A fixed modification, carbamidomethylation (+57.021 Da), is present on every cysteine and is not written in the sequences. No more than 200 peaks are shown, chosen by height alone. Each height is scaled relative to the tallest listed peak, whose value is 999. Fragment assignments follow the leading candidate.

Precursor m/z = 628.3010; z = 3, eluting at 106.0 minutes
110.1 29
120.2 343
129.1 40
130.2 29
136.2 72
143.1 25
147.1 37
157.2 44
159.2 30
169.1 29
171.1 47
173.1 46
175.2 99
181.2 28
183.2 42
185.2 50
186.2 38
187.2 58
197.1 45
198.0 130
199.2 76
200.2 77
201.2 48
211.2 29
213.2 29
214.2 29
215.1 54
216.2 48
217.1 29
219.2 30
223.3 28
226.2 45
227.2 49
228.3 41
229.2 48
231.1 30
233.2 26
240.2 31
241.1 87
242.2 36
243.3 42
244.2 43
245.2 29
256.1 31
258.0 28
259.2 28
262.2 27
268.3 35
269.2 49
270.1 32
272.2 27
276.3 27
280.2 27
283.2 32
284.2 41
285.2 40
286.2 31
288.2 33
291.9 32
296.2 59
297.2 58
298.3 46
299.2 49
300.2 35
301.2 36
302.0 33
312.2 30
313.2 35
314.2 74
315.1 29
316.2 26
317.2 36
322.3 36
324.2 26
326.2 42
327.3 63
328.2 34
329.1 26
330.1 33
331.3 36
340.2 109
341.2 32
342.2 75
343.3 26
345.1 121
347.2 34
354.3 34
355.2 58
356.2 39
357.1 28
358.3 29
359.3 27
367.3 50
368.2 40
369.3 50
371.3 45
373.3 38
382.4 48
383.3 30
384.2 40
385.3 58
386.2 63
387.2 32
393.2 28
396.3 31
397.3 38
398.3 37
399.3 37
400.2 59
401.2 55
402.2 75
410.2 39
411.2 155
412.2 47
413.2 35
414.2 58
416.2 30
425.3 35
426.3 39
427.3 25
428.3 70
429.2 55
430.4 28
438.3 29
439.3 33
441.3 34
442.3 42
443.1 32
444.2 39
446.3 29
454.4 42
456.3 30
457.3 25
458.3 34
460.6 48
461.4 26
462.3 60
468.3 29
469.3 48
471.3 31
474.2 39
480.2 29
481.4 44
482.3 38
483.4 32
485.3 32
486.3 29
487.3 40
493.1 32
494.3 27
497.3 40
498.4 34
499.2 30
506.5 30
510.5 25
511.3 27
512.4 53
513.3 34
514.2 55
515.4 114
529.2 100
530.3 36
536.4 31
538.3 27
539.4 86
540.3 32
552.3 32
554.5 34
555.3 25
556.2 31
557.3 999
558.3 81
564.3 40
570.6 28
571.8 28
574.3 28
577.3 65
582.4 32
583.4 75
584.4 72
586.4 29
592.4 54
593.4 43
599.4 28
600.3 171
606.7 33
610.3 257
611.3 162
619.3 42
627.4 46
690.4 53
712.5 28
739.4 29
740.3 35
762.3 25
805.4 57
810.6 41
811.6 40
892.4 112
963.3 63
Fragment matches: no assignments
Candidate peptides: not identified
Measured neutral mass: 1881.881 Da

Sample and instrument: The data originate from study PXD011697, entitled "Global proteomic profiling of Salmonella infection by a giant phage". Derived from Salmonella phage SPN3US. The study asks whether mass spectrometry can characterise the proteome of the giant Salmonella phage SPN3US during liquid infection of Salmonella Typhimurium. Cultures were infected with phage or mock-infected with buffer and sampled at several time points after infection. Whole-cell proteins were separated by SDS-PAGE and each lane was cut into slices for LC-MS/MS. Conditions of this sample: material: cells; medium: M9CA medium with glucose. Protease: trypsin. MS instrument: Orbitrap Fusion Lumos. Fragment masses are of low resolution, good to about 0.5 m/z.